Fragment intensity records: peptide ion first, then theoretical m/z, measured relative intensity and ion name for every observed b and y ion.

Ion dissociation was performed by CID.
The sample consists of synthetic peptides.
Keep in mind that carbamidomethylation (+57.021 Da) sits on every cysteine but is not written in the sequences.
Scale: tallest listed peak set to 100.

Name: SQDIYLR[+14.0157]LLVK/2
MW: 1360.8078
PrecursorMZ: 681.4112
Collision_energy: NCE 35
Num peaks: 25
216.098 10 b2
246.181 19 y2
331.125 35 b3
359.265 6 y3
444.209 9 b4
445.740 7 b7^2
459.810 3 y7^2
472.349 14 y4
502.282 17 b8^2
516.352 90 y8^2
558.824 13 b9^2
573.866 32 y9^2
607.272 9 b5
608.358 11 b10^2
637.895 11 y10^2
642.466 28 y5
720.356 4 b6
755.550 30 y6
890.473 23 b7
918.614 77 y7
1003.557 30 b8
1031.698 21 y8
1116.641 100 b9
1146.724 36 y9
1215.710 93 b10

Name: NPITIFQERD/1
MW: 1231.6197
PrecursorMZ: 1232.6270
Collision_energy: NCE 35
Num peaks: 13
419.188 3 y3
426.235 2 b4
539.319 5 b5
547.247 4 y4
686.387 4 b6
694.315 5 y5
807.400 11 y6
814.446 8 b7
908.447 24 y7
943.488 6 b8
1021.531 54 y8
1099.589 100 b9
1118.584 38 y9

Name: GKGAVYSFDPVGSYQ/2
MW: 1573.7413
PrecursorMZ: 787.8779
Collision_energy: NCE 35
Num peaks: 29
310.140 20 y2
314.182 3 b4
332.177 1 b7^2
397.172 4 y3
413.251 21 b5
454.193 14 y4
511.751 2 b10^2
553.262 2 y5
561.285 2 b11^2
576.314 45 b6
633.312 10 b13^2
650.314 85 y6
663.346 14 b7
714.843 17 b14^2
759.367 21 y14^2
765.341 45 y7
810.414 30 b8
912.410 11 y8
925.441 100 b9
999.442 37 y9
1022.494 2 b10
1121.563 64 b11
1162.505 42 y10
1178.584 17 b12
1261.573 6 y11
1265.616 35 b13
1332.611 1 y12
1389.632 6 y13
1428.679 34 b14

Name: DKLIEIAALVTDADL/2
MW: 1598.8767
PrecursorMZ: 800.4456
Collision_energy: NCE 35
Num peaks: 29
247.129 2 y2
318.166 2 y3
357.213 2 b3
433.193 3 y4
470.297 11 b4
484.295 3 b9^2
534.241 41 y5
599.340 14 b5
633.309 61 y6
641.866 8 b12^2
677.385 11 b13^2
712.424 44 b6
734.898 42 b14^2
742.932 2 y14^2
746.393 32 y7
783.461 31 b7
817.430 14 y8
854.498 38 b8
888.467 33 y9
967.582 100 b9
1001.551 13 y10
1066.651 96 b10
1130.594 13 y11
1167.698 11 b11
1243.678 2 y12
1282.725 5 b12
1353.762 8 b13
1356.762 3 y13
1468.789 1 b14

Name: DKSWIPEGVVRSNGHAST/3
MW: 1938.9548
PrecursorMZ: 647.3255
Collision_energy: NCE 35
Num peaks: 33
244.129 9 b2
331.161 5 b3
415.194 2 y4
428.714 2 b7^2
457.224 2 b8^2
464.733 3 y9^2
472.215 3 y5
506.759 1 b9^2
514.268 2 y10^2
517.241 12 b4
542.778 9 y11^2
556.293 4 b10^2
586.258 4 y6
630.325 37 b5
634.343 4 b11^2
655.826 33 y13^2
673.290 1 y7
677.859 1 b12^2
712.368 16 y14^2
734.881 2 b13^2
763.392 7 b14^2
805.408 33 y15^2
829.391 5 y8
831.921 15 b15^2
848.924 100 y16^2
856.420 4 b7
867.440 11 b16^2
910.956 4 b17^2
913.441 1 b8
928.460 3 y9
1084.549 2 y11
1111.578 2 b10
1310.645 7 y13

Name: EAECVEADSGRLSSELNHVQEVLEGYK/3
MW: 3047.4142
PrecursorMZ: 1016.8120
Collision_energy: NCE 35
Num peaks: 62
310.176 1 y2
330.130 3 b3
367.198 13 y3
490.160 3 b4
496.240 8 y4
589.229 7 b5
601.314 12 y10^2
609.324 16 y5
658.336 11 y11^2
659.291 2 b12^2
702.807 5 b13^2
708.393 19 y6
714.878 11 y12^2
718.271 7 b6
746.323 6 b14^2
779.399 4 y13^2
789.308 6 b7
810.844 6 b15^2
822.915 11 y14^2
837.435 19 y7
866.431 15 y15^2
867.386 11 b16^2
904.335 18 b8
922.973 8 y16^2
924.407 9 b17^2
965.494 55 y8
991.367 9 b9
992.937 26 b18^2
1001.024 11 y17^2
1029.534 11 y18^2
1042.471 32 b19^2
1048.389 4 b10
1064.562 60 y9
1073.050 100 y19^2
1106.500 14 b20^2
1130.564 17 y20^2
1166.082 57 y21^2
1171.022 15 b21^2
1201.621 21 y10
1204.490 7 b11
1220.556 31 b22^2
1230.604 89 y22^2
1277.098 17 b23^2
1280.138 54 y23^2
1315.664 19 y11
1317.574 8 b12
1341.619 40 b24^2
1360.153 13 y24^2
1370.130 10 b25^2
1404.606 9 b13
1424.675 12 y25^2
1428.748 9 y12
1451.662 26 b26^2
1460.193 2 y26^2
1491.638 6 b14
1557.791 1 y13
1620.681 8 b15
1644.823 2 y14
1731.855 1 y15
1733.765 6 b16
1847.808 9 b17
1984.866 1 b18

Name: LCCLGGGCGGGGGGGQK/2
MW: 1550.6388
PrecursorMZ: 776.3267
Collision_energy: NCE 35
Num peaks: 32
274.122 11 b2
275.171 1 y2
332.193 3 y3
389.214 5 y4
434.153 23 b3
446.236 6 y5
503.257 8 y6
547.237 10 b4
559.754 2 y14^2
560.279 11 y7
604.258 6 b5
617.300 11 y8
639.769 35 y15^2
661.280 6 b6
674.322 29 y9
718.301 5 b7
719.785 23 y16^2
834.352 14 y10
878.332 10 b8
891.374 23 y11
935.353 3 b9
948.395 39 y12
992.375 4 b10
1005.417 100 y13
1049.396 4 b11
1106.418 3 b12
1118.501 24 y14
1163.439 3 b13
1220.461 3 b14
1277.482 1 b15
1278.531 35 y15
1405.541 7 b16

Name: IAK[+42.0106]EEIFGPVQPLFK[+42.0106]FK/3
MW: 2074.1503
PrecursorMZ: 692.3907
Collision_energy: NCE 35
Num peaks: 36
294.181 7 y2
355.234 6 b3
411.250 28 y6^2
464.287 9 y3
465.750 19 b8^2
475.279 9 y7^2
484.277 7 b4
514.277 10 b9^2
563.811 49 b10^2
573.340 61 y9^2
601.850 25 y10^2
611.355 15 y4
613.319 18 b5
627.840 17 b11^2
675.384 41 y11^2
676.366 19 b12^2
724.439 12 y5
726.403 41 b6
731.926 3 y12^2
732.909 4 b13^2
796.448 5 y13^2
806.443 6 b14^2
821.492 100 y6
860.969 3 y14^2
873.472 47 b7
891.495 13 b15^2
930.493 35 b8
946.022 2 y15^2
949.551 32 y7
965.030 14 b16^2
981.540 2 y16^2
1048.619 2 y8
1126.614 9 b10
1145.672 3 y9
1202.693 2 y10
1254.673 14 b11

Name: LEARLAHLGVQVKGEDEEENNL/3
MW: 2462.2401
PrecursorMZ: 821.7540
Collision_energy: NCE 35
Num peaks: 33
360.188 4 y3
396.230 4 b7^2
452.772 12 b8^2
470.272 4 b4
481.283 12 b9^2
530.817 25 b10^2
583.356 4 b5
594.846 33 b11^2
618.273 8 y5
638.289 4 y11^2
644.380 63 b12^2
654.393 8 b6
702.318 25 y12^2
708.428 33 b13^2
736.938 8 b14^2
747.316 17 y6
751.852 8 y13^2
780.363 4 y14^2
791.452 29 b7
801.460 42 b15^2
858.973 46 b16^2
904.536 8 b8
923.495 42 b17^2
961.558 4 b9
988.016 63 b18^2
1048.406 12 y9
1052.537 92 b19^2
1060.626 12 b10
1109.559 100 b20^2
1111.064 25 y20^2
1166.580 33 b21^2
1176.501 12 y10
1275.570 8 y11